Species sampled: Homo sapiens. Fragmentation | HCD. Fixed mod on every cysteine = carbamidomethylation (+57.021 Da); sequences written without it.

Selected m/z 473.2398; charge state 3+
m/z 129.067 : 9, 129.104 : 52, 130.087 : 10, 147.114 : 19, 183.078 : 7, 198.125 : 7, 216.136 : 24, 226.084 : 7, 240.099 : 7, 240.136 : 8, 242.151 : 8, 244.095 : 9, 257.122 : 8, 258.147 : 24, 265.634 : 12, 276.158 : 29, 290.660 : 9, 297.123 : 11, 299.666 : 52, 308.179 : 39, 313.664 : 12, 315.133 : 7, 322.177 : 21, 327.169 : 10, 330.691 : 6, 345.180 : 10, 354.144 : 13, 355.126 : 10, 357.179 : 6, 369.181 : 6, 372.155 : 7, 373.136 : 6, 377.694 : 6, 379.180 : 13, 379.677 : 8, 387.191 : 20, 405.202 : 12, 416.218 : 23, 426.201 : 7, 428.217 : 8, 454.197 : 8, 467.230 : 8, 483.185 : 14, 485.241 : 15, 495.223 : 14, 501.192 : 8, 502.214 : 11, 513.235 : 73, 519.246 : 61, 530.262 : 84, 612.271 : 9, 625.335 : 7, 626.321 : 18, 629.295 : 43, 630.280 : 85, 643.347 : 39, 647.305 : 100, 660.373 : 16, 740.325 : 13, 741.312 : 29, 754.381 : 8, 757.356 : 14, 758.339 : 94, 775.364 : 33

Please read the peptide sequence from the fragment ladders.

The precursor appears at m/z 473.2398 with charge 3+; its neutral mass is 1416.698 Da.

y series read C-terminus first; origin at water plus a proton (19.018):
y1 147.114: +128.096 = K
y2 276.158: +129.044 = E
y3 405.202: +129.044 = E
y4 519.246: +114.044 = N
y5 647.305: +128.059 = Q
y6 775.364: +128.059 = Q
Remaining mass between the last y ion and MH+: 642.34 = a gap, left open

From the N-terminus, the b series, with one proton (1.007) as its origin:
b2 216.136: +215.129 = a gap consistent with K + S
b3 345.180: +129.044 = E
b4 416.218: +71.038 = A
b5 530.262: +114.044 = N
b6 643.347: +113.085 = L/I

Reading, N- to C-terminus: {215.129}EANLQQNEEK (unresolved stretches are given as masses). L stands for leucine or isoleucine, which have the same mass.

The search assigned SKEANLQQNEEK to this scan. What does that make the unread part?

SK accounts for the 215.129 gap (calc. 215.127).
Total: 1416.684 Da calculated, 1416.698 Da from the precursor.

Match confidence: firm
Fragment assignments:
147.114	y1
276.158	y2
405.202	y3
519.246	y4
647.305	y5
775.364	y6
216.136	b2
345.180	b3
416.218	b4
530.262	b5
265.634	b5^2
643.347	b6
322.177	b6^2
129.104	y1-18
130.087	y1-17
258.147	y2-18
387.191	y3-18
502.214	y4-17
629.295	y5-18
630.280	y5-17
757.356	y6-18
758.339	y6-17
379.180	y6-18^2
379.677	y6-17^2
198.125	b2-18
327.169	b3-18
513.235	b5-17
257.122	b5-17^2
625.335	b6-18
626.321	b6-17
313.664	b6-17^2
754.381	b7-17
377.694	b7-17^2
226.084	internal NE-18
242.151	internal LQ
244.095	internal NE
297.123	internal EAN-18
315.133	internal EAN
354.144	internal QNE-18
355.126	internal NEE-18
372.155	internal QNE
373.136	internal NEE
428.217	internal EANL